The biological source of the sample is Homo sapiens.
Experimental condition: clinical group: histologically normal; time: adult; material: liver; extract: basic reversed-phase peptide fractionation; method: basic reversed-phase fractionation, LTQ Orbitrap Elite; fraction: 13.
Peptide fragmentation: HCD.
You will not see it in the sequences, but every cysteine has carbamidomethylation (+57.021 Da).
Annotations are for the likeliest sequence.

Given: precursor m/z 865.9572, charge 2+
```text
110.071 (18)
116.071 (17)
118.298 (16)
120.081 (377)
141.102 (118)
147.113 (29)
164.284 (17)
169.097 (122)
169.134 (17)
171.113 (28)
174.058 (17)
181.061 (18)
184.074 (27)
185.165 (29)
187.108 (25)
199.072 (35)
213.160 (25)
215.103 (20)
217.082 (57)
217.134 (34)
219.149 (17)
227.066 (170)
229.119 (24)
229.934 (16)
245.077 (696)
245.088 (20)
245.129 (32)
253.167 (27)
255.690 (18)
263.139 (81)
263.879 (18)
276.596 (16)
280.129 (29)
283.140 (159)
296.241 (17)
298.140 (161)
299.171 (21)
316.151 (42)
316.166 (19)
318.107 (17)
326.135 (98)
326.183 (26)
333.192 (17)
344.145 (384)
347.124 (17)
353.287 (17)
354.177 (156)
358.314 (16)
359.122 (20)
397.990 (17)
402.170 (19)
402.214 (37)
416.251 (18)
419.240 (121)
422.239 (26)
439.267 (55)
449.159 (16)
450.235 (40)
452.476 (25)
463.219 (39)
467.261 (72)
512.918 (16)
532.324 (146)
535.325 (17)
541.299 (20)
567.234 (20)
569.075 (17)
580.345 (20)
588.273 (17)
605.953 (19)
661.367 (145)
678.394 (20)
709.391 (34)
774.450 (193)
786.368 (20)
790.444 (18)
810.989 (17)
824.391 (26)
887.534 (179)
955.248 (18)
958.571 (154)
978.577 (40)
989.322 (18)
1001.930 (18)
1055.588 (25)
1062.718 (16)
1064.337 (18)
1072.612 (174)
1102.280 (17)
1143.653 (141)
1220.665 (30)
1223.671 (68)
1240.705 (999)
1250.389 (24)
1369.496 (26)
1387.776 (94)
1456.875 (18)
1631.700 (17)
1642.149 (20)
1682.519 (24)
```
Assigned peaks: {"120.081": "imm. F", "141.102": "PA-28 internal", "169.097": "PA internal", "187.108": "DV-28 internal", "215.103": "DV internal", "217.082": "a(2)", "227.066": "b(2)-18", "245.077": "b(2)", "245.129": "y(2)-18", "263.139": "y(2)", "283.140": "PAN internal", "299.171": "NAL internal", "316.151": "a(3)", "316.166": "FPA internal", "326.135": "b(3)-18", "344.145": "b(3)", "354.177": "PANA internal", "402.214": "y(3)-17", "419.240": "y(3)", "467.261": "PANAL internal", "532.324": "y(4)", "580.345": "PANALL internal", "661.367": "y(5)", "774.450": "y(6)", "887.534": "y(7)", "958.571": "y(8)", "1055.588": "y(9)-17", "1072.612": "y(9)", "1143.653": "y(10)", "1223.671": "y(11)-17", "1240.705": "y(11)", "1387.776": "y(12)"}
Top hit: EDVFPANALLEIRPF 99%
Molecular formula: C81H123N19O23; Bond coverage: 12 of 14; Protein match: PTB-containing, cubilin and LRP1-interacting protein (PID1, Q7Z2X4); Location: 127-141; Observed mass: 1729.900 Da